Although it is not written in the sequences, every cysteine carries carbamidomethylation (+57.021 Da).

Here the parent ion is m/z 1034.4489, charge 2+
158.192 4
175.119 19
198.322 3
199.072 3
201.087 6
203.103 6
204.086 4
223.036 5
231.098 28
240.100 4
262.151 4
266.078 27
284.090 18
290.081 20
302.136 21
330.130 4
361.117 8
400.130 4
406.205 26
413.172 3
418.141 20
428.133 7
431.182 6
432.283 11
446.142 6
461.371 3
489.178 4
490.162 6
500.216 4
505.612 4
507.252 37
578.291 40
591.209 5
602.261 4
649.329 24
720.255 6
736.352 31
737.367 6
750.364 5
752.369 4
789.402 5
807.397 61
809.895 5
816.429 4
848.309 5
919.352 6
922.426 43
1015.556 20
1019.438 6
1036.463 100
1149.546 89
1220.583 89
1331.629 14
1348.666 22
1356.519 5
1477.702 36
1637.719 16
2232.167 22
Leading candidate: TEAECEQALNDASAATGSSR - 99%
Chemical formula: C79H130N26O37S; Calculated monoisotopic mass: 2066.8811 Da; Intensity explained: 82%; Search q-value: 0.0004; From protein: G domain-containing protein (NEMVEDRAFT_v1g218210, A7SVQ4); Protein's organism: Nematostella vectensis; Stretches of unproven order: T1-E2, G17-S18
Fragment assignments: y1 (175.119); internal-EA (201.087); a2 (203.103); b2 (231.098); y2 (262.151); internal-EC (290.081); b3 (302.136); internal-EAE (330.130); internal-AEC (361.117); internal-CEQ-H2O (400.130); y4 (406.205); b4-H2O (413.172); internal-CEQ (418.141); b4 (431.182); internal-CEQA (489.178); internal-EAEC (490.162); y5 (507.252); y6 (578.291); b5 (591.209); y7 (649.329); b6 (720.255); y8 (736.352); y9 (807.397); b7 (848.309); b8 (919.352); y10 (922.426); y11-NH3 (1019.438); y11 (1036.463); y12 (1149.546); y13 (1220.583); y14-NH3 (1331.629); y14 (1348.666); y15 (1477.702); y16 (1637.719)

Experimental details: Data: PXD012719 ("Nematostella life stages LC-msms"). Organism: Nematostella vectensis. Digestion was done with trypsin. The mass spectrometer used for acquisition was Q Exactive. The software merged each recognised isotope cluster into one peak at charge 1.